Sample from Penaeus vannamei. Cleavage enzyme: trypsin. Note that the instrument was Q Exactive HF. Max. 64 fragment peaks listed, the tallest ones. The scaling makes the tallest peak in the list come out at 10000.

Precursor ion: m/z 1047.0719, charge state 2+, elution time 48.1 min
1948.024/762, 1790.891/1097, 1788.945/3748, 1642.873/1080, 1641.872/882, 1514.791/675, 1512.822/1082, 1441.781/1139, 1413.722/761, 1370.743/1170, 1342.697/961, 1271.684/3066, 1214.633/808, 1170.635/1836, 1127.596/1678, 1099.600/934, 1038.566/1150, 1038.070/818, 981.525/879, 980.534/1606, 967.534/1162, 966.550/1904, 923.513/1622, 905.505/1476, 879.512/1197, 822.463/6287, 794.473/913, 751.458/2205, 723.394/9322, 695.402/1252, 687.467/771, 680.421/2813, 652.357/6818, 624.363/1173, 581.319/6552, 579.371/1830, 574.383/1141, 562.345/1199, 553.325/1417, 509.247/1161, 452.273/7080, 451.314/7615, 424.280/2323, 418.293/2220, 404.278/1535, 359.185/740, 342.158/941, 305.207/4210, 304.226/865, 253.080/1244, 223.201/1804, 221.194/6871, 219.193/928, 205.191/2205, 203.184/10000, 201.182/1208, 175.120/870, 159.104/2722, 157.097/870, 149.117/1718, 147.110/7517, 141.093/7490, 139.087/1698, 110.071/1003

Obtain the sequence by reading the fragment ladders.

Charge 2+ and m/z 1047.0719 put the neutral mass of the precursor at 2092.129 Da.

y ladder from the C-terminus, baseline water + proton = 19.018:
y1 451.314: +432.296 = K(+304.21)
y2 579.371: +128.057 = Q
y3 680.421: +101.050 = T
y4 751.458: +71.037 = A
y5 879.512: +128.054 = Q
y6 966.550: +87.038 = S
y8 1170.635: +204.085 = possibly F + G (order not shown)
y9 1271.684: +101.049 = T
y10 1370.743: +99.059 = V
y11 1441.781: +71.038 = A
y12 1512.822: +71.041 = A
y13 1641.872: +129.050 = E
Interval from the last y ion to the full peptide (MH+): 451.26 = F with the terminal +304.21

b ions: N-terminus first, starting mass one proton (1.007):
b1 452.273: +451.266 = F with the terminal +304.21
b2 581.319: +129.046 = E
b3 652.357: +71.038 = A
b4 723.394: +71.037 = A
b5 822.463: +99.069 = V
b6 923.513: +101.050 = T
b7 980.534: +57.021 = G
b8 1127.596: +147.062 = F
b9 1214.633: +87.037 = S
b10 1342.697: +128.064 = Q
b11 1413.722: +71.025 = A
Going from the last b ion to the whole peptide (MH+ minus water): 661.40 = an unresolved gap

For the matched peptide, [+304.2054]-FEAAVTGFSQATQK[+304.2054], the calculated mass is 2092.141 Da.

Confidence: 99%
What each peak is:
424.280 → a1+
451.314 → y1+
452.273 → b1+
553.325 → a2+
562.345 → y2-NH3+
579.371 → y2+
581.319 → b2+
624.363 → a3+
652.357 → b3+
680.421 → y3+
695.402 → a4+
723.394 → b4+
751.458 → y4+
822.463 → b5+
879.512 → y5+
905.505 → b6-H2O+
923.513 → b6+
966.550 → y6+
980.534 → b7+
1038.070 → precursor-H2O++
1038.566 → precursor-NH3++
1099.600 → a8+
1127.596 → b8+
1170.635 → y8+
1214.633 → b9+
1271.684 → y9+
1342.697 → b10+
1370.743 → y10+
1413.722 → b11+
1441.781 → y11+
1512.822 → y12+
1514.791 → b12+
1641.872 → y13+
1642.873 → y13+ isotope